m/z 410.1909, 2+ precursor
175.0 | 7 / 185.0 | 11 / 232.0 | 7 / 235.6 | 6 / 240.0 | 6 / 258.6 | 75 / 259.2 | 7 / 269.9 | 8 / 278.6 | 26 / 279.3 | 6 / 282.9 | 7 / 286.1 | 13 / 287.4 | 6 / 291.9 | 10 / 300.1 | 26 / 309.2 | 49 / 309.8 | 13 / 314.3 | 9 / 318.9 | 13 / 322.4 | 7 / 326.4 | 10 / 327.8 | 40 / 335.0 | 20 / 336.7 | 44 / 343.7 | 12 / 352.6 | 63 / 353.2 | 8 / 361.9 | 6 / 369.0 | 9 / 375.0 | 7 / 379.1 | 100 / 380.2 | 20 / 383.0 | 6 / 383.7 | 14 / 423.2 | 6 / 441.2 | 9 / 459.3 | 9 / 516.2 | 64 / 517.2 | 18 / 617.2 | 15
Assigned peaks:
a2 175.0
b2-H2O 185.0
y4++ 258.6
b3-H2O 286.1
y5++ 309.2
b6++ 327.8
y6++ 352.6
y3 379.1
y3 13C 380.2
b4-H2O 423.2
b4 441.2
y4 516.2
y4 13C 517.2
y5 617.2
First choice: DSTHGRF (confidence 0.99)
Mods: none; Formula: C34H50N12O12; Bond coverage: 5 of 6; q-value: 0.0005; Residues whose order the peaks leave open: G5-R6

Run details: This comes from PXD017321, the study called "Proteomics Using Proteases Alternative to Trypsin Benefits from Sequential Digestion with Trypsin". The sample was taken from Schizosaccharomyces pombe OY26. Precursors were fragmented using CID; instrument: LTQ Orbitrap Elite. Fragments were measured at unit resolution, so match them within 0.5 m/z.